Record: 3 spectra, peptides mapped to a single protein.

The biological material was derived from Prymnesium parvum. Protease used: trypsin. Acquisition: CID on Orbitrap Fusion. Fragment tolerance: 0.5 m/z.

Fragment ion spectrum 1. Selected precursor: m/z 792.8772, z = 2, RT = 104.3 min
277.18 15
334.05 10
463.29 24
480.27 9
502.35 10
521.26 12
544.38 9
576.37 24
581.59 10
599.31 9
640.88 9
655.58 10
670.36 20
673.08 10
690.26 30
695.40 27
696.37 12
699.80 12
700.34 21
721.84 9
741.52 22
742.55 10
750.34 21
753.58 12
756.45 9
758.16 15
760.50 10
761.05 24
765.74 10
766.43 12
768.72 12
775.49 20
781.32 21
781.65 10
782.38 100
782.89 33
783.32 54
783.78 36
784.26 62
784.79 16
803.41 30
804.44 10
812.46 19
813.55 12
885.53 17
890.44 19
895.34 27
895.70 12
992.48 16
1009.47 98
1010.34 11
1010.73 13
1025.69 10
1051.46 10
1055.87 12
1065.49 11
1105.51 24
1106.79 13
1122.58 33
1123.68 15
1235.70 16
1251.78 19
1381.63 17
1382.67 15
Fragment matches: 480.27 (y4), 695.40 (y6 +NT), 782.38 (y7 +S), 895.34 (y8 +L), 1009.47 (y9 +N), 1122.58 (y10 +L), 1251.78 (y11 +E), 334.05 (b3 +DAF), 463.29 (b4 +E), 576.37 (b5 +L), 690.26 (b6 +N), 803.41 (b7 +L), 890.44 (b8 +S), 1105.51 (b10 +NT), 1381.63 (b12 +FE), 992.48 (y9-NH3), 784.26 (prec-H2O^2), 696.37 (y6+i), 804.44 (b7+i), 1010.34 (y9+i), 1123.68 (y10+i), 1382.67 (b12+i)
Shortlist: {"DAFELNLSNTFEGK": 0.99}

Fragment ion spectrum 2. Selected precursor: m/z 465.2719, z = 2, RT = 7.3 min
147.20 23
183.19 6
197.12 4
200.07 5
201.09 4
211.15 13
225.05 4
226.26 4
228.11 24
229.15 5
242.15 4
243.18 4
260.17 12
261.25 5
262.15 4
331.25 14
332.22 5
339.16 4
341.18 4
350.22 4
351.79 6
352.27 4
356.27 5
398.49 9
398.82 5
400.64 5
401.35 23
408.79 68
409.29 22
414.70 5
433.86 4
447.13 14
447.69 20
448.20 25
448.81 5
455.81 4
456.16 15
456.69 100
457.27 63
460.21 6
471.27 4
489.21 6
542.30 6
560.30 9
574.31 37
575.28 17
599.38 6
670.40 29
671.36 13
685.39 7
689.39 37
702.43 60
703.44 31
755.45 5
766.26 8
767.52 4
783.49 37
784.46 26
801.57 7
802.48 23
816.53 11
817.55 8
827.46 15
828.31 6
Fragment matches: 147.20 (y1 +K), 260.17 (y2 +L), 331.25 (y3 +A), 460.21 (y4 +E), 574.31 (y5 +N), 702.43 (y6 +K), 351.79 (y6^2), 816.53 (y7 +N), 408.79 (y7^2), 228.11 (b2 +IN), 356.27 (b3 +K), 599.38 (b5 +NE), 670.40 (b6 +A), 783.49 (b7 +L), 242.15 (y2-H2O), 685.39 (y6-NH3), 211.15 (b2-NH3), 339.16 (b3-NH3), 200.07 (a2), 755.45 (a7), 456.69 (prec-H2O^2), 575.28 (y5+i), 671.36 (b6+i), 703.44 (y6+i)
Shortlist: {"INKNEALK": 0.99}

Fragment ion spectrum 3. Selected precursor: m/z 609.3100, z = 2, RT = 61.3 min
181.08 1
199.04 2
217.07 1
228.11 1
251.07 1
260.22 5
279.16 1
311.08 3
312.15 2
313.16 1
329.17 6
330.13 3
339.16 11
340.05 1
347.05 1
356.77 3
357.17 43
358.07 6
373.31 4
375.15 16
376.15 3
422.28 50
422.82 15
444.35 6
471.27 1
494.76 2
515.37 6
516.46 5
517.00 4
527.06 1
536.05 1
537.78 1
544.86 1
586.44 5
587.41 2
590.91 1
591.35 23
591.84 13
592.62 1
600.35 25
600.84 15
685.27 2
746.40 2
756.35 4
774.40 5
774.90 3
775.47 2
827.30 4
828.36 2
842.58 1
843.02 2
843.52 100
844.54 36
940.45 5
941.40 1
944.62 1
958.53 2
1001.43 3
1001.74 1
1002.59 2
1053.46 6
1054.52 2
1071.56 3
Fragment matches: 260.22 (y2 +LK), 373.31 (y3 +L), 444.35 (y4 +A), 515.37 (y5 +A), 586.44 (y6 +A), 843.52 (y8 +PC(cam)), 422.28 (y8^2), 1001.43 (y10 +GT), 375.15 (b4), 774.40 (b8), 357.17 (b4-H2O), 685.27 (b7-H2O), 756.35 (b8-H2O), 827.30 (b9-H2O), 940.45 (b10-H2O), 1053.46 (b11-H2O), 600.35 (prec-H2O^2), 358.07 (b4-H2O+i), 376.15 (b4+i), 587.41 (y6+i), 828.36 (b9-H2O+i), 844.54 (y8+i), 941.40 (b10-H2O+i), 1054.52 (b11-H2O+i)
Shortlist: {"ESGTPC(cam)AAALLK": 0.99}

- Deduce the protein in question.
  60S ribosomal protein L21 (AB1Y20_018162, A0AB34JQV8).

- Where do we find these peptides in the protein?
  INKNEALK (126-133), ESGTPCAAALLK (138-149), DAFELNLSNTFEGK (157-170).

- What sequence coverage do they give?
  Coverage by residue: 34 of 190 (18%).